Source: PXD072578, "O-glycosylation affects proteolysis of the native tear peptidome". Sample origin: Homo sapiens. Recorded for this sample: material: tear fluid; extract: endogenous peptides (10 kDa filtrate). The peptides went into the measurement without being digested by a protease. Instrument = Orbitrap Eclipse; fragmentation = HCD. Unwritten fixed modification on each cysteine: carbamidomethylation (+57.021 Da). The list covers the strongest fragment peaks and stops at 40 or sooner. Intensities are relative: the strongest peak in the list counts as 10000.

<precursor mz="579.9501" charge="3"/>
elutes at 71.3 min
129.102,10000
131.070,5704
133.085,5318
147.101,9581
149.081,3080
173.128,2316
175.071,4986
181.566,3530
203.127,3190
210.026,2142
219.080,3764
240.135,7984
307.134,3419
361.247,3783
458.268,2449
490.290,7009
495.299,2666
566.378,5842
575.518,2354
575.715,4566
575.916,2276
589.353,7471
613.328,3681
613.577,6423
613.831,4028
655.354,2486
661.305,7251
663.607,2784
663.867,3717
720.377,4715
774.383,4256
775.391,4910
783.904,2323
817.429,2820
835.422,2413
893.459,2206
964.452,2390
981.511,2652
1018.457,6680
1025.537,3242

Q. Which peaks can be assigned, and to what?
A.
y3 +KTI	361.247
y4 +E	490.290
y5 +V	589.353
y7 +DM	835.422
y8 +E	964.452
b6	661.305
b7 +L	774.383
b9 +ED	1018.457
a2	175.071

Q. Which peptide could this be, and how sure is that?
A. DSGCKLLEDMVEKTI [very high, 99%]

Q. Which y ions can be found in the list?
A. y3, y4, y5, y7 and y8.